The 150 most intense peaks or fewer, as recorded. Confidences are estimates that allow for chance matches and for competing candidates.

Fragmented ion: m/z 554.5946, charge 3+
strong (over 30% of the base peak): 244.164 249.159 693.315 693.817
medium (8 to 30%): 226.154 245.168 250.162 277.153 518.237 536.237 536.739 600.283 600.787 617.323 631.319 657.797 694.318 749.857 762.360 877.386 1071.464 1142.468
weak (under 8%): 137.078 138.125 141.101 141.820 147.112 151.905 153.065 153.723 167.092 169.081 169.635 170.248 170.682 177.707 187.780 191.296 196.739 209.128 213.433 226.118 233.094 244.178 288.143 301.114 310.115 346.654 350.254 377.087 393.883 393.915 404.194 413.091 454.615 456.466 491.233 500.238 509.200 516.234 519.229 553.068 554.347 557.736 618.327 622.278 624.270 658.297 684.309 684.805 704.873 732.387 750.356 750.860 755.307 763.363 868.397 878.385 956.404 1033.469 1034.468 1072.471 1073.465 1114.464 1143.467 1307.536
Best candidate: no confident match
Neutral mass: 1660.762 Da

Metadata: Sample: Mus musculus. The protein sample was treated with trypsin for digestion. Spectra were acquired by HCD fragmentation; the instrument was Orbitrap Fusion Lumos.